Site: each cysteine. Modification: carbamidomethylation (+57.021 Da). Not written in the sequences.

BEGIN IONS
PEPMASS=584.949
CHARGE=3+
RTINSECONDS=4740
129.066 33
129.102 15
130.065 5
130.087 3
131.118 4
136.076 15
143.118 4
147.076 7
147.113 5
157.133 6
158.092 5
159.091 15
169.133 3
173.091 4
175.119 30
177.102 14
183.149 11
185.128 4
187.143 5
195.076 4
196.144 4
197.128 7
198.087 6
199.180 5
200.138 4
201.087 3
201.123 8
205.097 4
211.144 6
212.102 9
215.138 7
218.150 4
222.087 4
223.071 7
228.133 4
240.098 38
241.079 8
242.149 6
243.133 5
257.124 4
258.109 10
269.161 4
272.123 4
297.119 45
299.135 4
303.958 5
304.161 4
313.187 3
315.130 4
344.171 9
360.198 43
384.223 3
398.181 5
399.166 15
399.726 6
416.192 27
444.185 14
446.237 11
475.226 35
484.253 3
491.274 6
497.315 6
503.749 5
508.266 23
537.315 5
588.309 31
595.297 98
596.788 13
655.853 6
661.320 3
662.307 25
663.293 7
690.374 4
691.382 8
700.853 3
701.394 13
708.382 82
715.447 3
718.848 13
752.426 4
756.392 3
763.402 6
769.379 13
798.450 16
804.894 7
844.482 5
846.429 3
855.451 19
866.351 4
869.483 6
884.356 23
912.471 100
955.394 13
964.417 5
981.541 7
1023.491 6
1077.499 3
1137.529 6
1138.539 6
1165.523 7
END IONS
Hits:
* GSATLMWDAPLLDGGAR with a sodium ion in place of a proton (+21.982 Da); the site is not settled, probability 90%
Source protein: Titin (Ttn, A2ASS6)
Protein positions: 30252-30268
Species: Mus musculus
Neutral mass: 1751.825 Da
Fragment matches:
158.09 → y1-NH3
159.09 → immonium W
175.12 → y1
198.09 → b3-H2O
299.14 → b4-H2O
360.20 → y4
399.73 → y8^2+
475.23 → y5
503.75 → y10^2+
588.31 → y6
596.79 → y11^2+
662.31 → y12^2+
701.39 → y7
718.85 → y13^2+
769.38 → y14^2+
798.45 → y8
804.89 → y15^2+
866.35 → b8-H2O
869.48 → y9
884.36 → b8
955.39 → b9
1137.53 → a11
1138.54 → a11 isotope
1165.52 → b11

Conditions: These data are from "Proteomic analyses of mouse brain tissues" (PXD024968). Sample: Mus musculus. Protein cleavage by trypsin. Data were collected with HCD fragmentation on Q Exactive HF.